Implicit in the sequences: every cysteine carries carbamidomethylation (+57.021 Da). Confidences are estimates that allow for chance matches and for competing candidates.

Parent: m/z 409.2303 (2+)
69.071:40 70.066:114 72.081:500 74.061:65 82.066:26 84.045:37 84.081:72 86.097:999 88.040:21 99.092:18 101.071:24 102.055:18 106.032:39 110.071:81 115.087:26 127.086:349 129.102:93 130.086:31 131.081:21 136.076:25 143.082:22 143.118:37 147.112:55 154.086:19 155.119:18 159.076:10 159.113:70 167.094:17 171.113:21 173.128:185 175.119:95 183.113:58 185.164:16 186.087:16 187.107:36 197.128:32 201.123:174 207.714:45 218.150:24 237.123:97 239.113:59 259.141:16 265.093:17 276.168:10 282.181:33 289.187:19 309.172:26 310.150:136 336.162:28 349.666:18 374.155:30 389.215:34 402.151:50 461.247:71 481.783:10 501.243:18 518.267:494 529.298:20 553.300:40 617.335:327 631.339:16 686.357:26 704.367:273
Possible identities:
1) ISVGGQTR | very strong
Error: +0.8 ppm
Precursor neutral mass: 816.446 Da
Stretches of unproven order: G5-Q6
Fragment assignments: 86.097 -> Imm-L/I, 72.081 -> Imm-V, 518.267 -> y_5, 617.335 -> y_6, 704.367 -> y_7, 173.128 -> a_2, 201.123 -> b_2, 175.119 -> y_1, 461.247 -> y_4, 159.113 -> internal SV-CO, 74.061 -> Imm-T, 183.113 -> b_2-H2O, 84.045 -> Imm-Q-NH3, 187.107 -> internal SV, 282.181 -> b_3-H2O, 686.357 -> y_7-H2O, 309.172 -> y_6²⁺, 101.071 -> Imm-Q, 501.243 -> y_5-NH3, 186.087 -> internal GQ, 259.141 -> y_2-NH3, 276.168 -> y_2

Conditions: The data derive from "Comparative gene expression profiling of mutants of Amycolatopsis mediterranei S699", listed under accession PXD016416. Sample from Amycolatopsis mediterranei S699. Proteolytic enzyme: trypsin. Measured on Q Exactive.